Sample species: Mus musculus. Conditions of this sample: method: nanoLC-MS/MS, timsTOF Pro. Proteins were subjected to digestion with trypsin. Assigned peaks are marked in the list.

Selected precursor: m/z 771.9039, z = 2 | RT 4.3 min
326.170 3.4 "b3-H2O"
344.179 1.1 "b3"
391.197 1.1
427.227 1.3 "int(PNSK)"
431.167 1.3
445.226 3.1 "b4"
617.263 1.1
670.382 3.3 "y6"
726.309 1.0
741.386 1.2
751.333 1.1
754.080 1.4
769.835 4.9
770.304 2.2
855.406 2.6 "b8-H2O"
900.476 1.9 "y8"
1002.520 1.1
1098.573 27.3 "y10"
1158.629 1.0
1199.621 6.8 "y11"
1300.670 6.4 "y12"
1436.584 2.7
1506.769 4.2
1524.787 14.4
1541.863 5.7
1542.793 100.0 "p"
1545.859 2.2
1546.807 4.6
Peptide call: EITTPTETPNSKPK, 0.90
Modified residues: none | Formula: C66H111N17O25 | Intensity explained: 75% | Bonds covered: 5 of 13 | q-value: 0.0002 | Taxon: Mus musculus | Measured neutral mass: 1541.793 Da